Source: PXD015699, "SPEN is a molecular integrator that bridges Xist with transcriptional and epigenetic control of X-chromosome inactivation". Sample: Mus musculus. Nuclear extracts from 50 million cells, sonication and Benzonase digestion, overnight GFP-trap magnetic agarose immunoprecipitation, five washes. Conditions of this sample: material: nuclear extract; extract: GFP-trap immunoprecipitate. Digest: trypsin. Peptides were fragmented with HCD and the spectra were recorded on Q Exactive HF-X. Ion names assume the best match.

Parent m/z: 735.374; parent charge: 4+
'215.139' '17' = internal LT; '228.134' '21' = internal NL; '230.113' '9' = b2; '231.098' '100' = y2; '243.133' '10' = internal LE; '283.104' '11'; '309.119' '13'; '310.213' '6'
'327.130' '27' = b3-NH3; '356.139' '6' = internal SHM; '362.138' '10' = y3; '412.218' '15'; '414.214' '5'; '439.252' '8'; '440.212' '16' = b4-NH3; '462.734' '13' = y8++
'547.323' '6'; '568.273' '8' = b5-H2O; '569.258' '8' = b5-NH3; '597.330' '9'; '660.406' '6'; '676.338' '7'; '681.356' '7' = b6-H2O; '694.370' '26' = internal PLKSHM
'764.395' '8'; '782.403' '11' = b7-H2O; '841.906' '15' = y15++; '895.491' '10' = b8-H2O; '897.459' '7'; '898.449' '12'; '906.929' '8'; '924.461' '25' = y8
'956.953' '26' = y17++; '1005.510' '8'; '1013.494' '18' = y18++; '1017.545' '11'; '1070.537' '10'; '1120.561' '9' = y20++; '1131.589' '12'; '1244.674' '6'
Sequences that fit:
1. QTNLELTLLTEEEKAATEPLKSHMPD [fairly high, 90%]
Modified residues: none
Molecular formula: C126H208N32O46S
Cleavages seen: 8 of 25
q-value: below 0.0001
Source protein: SKA complex subunit 2 (Ska2, Q9CR46)
Protein positions: 95-120
Protein's organism: Mus musculus
Measured neutral mass: 2937.467 Da